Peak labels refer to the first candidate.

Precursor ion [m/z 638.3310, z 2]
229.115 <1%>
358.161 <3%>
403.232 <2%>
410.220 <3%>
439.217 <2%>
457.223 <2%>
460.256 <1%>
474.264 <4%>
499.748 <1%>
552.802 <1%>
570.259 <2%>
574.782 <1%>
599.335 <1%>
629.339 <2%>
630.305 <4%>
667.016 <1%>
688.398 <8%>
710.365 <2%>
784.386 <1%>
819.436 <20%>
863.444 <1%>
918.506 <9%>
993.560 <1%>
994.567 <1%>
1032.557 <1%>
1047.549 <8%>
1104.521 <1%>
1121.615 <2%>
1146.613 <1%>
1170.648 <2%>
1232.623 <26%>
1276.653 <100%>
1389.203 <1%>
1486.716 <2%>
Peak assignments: b(2) (229.115), b(3) (358.161), y(3) (403.232), y(6)^2 (410.220), b(4)-18 (439.217), b(4) (457.223), y(4) (474.264), b(5)-18 (570.259), p-18^2 (629.339), y(5) (688.398), b(6)-18 (784.386), y(6) (819.436), y(7) (918.506), y(8) (1047.549), y(9) (1146.613)
Best hit: EVEVMK[hydroxyisobutyryl]ADIR (fairly confident, 90%)
Formula: C54H94N14O19S; Theoretical neutral mass: 1274.6540 Da; Precursor mass error: -5.2 ppm; Intensity explained: 31%; Cleavages seen: 7 of 9; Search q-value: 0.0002

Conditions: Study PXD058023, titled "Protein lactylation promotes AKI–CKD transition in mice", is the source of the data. The sample analysed here came from Mus musculus. Sample details: material: kidney. For digestion, trypsin was used. What were the spectra measured on? timsTOF Pro. Peaks come from MaxQuant's processed lists, in which most multiply charged fragments are given as 1+.